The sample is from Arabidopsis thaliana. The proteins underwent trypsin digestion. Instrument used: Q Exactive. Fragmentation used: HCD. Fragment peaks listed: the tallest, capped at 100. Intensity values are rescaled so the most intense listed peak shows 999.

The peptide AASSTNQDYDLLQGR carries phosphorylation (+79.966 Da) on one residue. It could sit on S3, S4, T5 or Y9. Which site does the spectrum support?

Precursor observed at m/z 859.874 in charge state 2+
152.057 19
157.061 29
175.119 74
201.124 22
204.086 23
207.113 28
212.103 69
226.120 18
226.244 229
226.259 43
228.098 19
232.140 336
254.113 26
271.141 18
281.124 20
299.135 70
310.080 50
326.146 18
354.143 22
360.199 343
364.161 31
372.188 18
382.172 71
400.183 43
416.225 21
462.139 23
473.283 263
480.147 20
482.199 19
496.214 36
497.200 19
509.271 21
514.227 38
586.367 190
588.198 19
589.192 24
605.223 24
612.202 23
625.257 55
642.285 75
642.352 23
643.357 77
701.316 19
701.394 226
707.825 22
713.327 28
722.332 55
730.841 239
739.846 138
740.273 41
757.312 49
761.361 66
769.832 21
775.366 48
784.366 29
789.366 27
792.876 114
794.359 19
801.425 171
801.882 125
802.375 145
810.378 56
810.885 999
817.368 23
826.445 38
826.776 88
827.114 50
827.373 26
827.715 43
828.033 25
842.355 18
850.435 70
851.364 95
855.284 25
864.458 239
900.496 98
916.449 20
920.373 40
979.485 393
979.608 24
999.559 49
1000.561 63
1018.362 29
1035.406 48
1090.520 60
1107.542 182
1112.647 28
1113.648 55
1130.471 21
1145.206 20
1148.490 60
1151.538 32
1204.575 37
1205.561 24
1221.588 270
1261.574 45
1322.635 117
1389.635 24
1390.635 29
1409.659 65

Site assignment: S3 (AAS[Phospho]STNQDYDLLQGR). Looking at b3+ at 310.080 and y12+ at 1409.659, the match is with S3, not with S4. The site that agrees with b3+ at 310.080, y11+ at 1322.635 and y12+ at 1409.659 is S3 and not T5. Ion evidence (y7+ at 864.458, y8+ at 979.485 and y10+ at 1221.588) fits S3, not Y9.

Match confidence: very high, 99%
What each peak is: y1+ at 175.12, y2+ at 232.14, y3+ at 360.20, y4+ at 473.28, y5+ at 586.37, y6+ at 701.39, y7+ at 864.46, y8+ at 979.49, y9+ at 1107.54, y10+ at 1221.59, y11+ at 1322.64, y12+ at 1409.66, b3+ at 310.08, b6+ at 612.20, b8+ at 855.28, y9-NH3+ at 1090.52, y13-H3PO4++ at 739.85, y14-H3PO4++ at 775.37, b3-H3PO4+ at 212.10, b4-H3PO4+ at 299.14, b5-H3PO4+ at 400.18, b5-H2O+ at 480.15, b6-H3PO4+ at 514.23, b7-H3PO4+ at 642.29, b8-H3PO4+ at 757.31, b9-H3PO4+ at 920.37, b10-H3PO4+ at 1035.41, b11-H3PO4+ at 1148.49, b12-H3PO4+ at 1261.57, b13-H3PO4+ at 1389.64, prec-H3PO4++ at 810.89, prec-NH3++ at 851.36, b13-H3PO4+ isotope at 1390.64